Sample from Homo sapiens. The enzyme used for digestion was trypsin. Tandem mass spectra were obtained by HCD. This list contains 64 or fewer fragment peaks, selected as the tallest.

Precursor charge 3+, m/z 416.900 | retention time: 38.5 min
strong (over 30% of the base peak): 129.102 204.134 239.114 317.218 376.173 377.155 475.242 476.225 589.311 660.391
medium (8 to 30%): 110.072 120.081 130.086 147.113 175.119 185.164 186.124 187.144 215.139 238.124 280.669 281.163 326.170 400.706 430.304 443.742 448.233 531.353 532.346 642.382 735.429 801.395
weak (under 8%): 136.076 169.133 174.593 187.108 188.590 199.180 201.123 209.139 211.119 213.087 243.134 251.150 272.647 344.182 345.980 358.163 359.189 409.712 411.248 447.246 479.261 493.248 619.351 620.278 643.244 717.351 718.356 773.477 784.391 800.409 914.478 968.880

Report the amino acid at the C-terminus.
That is lysine (K).

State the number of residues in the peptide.
The peptide has 11 residues.

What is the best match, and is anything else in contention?
[-17.0265]-QQHVIETLIGK
Assignment confidence: 90%

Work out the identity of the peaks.
y2 (204.134), b4 (476.225), y3 (317.218), b3 (377.155), y1-H2O (129.102), b5 (589.311), y6 (660.391), y5 (531.353), y1 (147.113), H immonium (110.072), y6-H2O (642.382), a4 (448.233), internal TL (215.139), y2-H2O (186.124), y4 (430.304), y1-NH3 (130.086), internal IET-H2O (326.170), b7-H2O (801.395), internal TL-CO (187.144), internal IET (344.182), b6 (718.356), y7 (773.477), internal IE (243.134), b8-H2O (914.478), y2-NH3 (187.108), internal HVIE (479.261)

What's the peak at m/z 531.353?
At m/z 531.353 the ion is y5, which denotes the last 5 residues (TLIGK), charge 1+.

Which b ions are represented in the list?
b3, b4, b5 and b6.

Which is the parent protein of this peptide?
T-complex protein 1 subunit epsilon (CCT5, P48643), residues 503 to 513.